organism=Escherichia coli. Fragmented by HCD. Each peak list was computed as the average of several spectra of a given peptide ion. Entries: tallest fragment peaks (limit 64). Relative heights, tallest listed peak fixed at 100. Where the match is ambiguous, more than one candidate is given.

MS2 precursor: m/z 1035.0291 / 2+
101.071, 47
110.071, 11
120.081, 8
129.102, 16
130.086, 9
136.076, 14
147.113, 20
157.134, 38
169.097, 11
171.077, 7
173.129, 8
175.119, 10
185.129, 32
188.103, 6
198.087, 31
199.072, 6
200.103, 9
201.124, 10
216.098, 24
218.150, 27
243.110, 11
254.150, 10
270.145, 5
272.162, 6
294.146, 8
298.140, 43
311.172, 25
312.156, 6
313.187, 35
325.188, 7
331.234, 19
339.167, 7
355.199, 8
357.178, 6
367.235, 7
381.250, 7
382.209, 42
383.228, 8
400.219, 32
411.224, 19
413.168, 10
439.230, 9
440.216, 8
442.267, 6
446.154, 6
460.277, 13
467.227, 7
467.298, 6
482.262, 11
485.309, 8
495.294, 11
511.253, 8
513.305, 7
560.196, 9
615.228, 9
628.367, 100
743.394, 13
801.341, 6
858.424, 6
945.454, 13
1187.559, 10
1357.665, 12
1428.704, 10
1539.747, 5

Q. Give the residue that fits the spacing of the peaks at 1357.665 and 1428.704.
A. The residue matching the gap of 71.039 is alanine (A), residue mass 71.037.

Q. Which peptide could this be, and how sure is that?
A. ALQSLQAGLNQSDDPAEIAK - 0.99

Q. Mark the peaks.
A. y6 (628.367); imm(Q) (101.071); int. PAE (298.140); b4-H2O (382.209); a2 (157.134); b3 (313.187); b2 (185.129); b4 (400.219); int. QS-H2O (198.087); y2 (218.150); int. QS (216.098); y1 (147.113); int. PAEI (411.224); y3 (331.234); y1-H2O (129.102); y7 (743.394); y4 (460.277); y9 (945.454); y13 (1357.665); int. PA (169.097); int. PAEIA (482.262); b5-H2O (495.294); int. NQ (243.110); y2-NH3 (201.124); y11 (1187.559); int. DPAE (413.168); y14 (1428.704); int. QA (200.103); y1-NH3 (130.086); a5 (485.309); b5 (513.305); y8 (858.424); y4-H2O (442.267); int. QSDD (446.154); int. QS-CO (188.103)

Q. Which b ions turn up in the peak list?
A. b2, b3, b4 and b5.

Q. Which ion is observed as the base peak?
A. m/z 628.367 is identified as y6, representing the last 6 residues (PAEIAK), charge 1+.

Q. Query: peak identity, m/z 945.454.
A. m/z 945.454 corresponds to y9, i.e. the last 9 residues (SDDPAEIAK), charge 1+.

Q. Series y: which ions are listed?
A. y1, y2, y3, y4, y6, y7, y8, y9, y11, y13 and y14.